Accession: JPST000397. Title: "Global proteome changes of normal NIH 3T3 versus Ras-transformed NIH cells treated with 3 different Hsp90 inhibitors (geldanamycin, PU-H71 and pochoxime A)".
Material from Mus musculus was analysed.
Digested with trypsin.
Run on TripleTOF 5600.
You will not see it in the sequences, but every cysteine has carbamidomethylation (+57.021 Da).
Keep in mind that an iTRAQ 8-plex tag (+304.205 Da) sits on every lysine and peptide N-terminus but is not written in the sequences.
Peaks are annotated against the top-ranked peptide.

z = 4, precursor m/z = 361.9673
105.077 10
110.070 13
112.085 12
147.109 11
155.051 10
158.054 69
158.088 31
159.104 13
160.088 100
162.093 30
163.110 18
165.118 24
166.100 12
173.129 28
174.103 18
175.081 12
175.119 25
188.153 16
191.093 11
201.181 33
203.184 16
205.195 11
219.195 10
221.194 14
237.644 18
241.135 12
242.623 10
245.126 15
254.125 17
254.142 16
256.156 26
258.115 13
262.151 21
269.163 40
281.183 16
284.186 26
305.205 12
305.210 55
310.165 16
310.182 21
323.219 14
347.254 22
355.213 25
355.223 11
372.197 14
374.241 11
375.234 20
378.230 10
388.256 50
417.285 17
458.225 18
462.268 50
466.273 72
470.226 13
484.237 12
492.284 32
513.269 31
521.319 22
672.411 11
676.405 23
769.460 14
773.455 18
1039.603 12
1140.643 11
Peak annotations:
y1 +R	175.119
y2 +S	262.151
y3 +L	375.234
y4 +S	462.268
y6 +PL	672.411
y7 +P	769.460
y9 +NR	1039.603
b3 +TNR	676.405
b4 +P	773.455
y2-17	245.126
b4-18(2+)	378.230
Peptide: TNRPPLSLSR
ID confidence: firm
Alternative assignments: none
Molecular formula: C55[13C]7H109N20[15N]O18 | Calculated mass: 1443.8465 Da | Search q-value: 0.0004 | From protein: Large ribosomal subunit protein eL18 (Rpl18, P35980) | Residues: 56-65 | Taxon: Mus musculus | Neutral mass: 1443.840 Da